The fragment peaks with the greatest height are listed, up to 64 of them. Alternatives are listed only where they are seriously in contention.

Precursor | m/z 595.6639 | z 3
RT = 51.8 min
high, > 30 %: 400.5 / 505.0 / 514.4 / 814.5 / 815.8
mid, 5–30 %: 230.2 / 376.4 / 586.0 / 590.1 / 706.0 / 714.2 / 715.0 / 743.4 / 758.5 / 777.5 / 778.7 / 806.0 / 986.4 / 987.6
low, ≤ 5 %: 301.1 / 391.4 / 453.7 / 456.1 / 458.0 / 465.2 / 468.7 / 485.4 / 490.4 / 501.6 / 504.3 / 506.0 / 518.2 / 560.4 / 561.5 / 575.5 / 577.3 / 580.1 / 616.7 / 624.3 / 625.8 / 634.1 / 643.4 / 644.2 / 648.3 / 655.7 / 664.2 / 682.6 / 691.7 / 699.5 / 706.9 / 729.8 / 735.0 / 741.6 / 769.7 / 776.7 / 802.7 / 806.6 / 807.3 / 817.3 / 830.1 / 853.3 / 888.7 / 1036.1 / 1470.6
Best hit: (+229.16)-ASLQELDLSSNK(+229.16) with a sodium ion in place of a proton (+21.982 Da) (unlocalised)
Probability correct: 90%
Matched peaks:
301.1  b1
376.4  y1
458.0  y6++
490.4  y2
505.0  b7++
514.4  y7++
561.5  b8++
590.1  prec-H2O+++
699.5  y10++
743.4  y11++
758.5  b5
777.5  y5

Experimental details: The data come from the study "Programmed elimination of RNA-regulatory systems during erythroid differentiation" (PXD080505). Organisms in this study: Homo sapiens and Mus musculus. Recorded for this sample: material: sorted blood reticulocytes; method: TMT multiplexed, SPS-MS3 with FAIMS; fraction: BPRP fraction 06. The proteins had been digested by trypsin. Method used for fragmentation: CID. Fragment tolerance: 0.5 m/z.